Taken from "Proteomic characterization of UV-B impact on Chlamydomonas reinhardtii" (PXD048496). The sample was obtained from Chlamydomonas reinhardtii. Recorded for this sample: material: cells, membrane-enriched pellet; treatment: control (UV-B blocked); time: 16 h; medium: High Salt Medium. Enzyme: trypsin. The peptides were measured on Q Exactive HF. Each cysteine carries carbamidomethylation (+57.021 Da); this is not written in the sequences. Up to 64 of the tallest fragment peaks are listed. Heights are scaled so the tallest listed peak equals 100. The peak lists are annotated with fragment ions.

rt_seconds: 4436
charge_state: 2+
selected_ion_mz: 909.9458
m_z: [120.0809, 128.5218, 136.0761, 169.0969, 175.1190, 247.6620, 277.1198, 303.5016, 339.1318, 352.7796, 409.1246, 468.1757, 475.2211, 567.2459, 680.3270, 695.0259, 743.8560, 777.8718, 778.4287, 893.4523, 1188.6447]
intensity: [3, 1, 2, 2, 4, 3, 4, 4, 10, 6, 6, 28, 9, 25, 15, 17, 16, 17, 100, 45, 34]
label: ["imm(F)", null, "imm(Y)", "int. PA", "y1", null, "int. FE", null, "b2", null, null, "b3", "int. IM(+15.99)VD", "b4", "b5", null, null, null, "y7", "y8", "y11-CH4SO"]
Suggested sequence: (+27.99)-YFEVIM(+15.99)VDPAHNAIR
Conf.: 0.90
Modified residues: formylation on the N-terminus and oxidation on M6
Theoretical neutral mass: 1817.8771 Da
Explained intensity: 80%
Backbone bonds with an ion: 7 of 14
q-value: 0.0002
Source protein: Ribosomal protein L15 (CHLRE_02g091100v5, A0A2K3E189)
Taxon: Chlamydomonas reinhardtii
Neutral mass: 1817.877 Da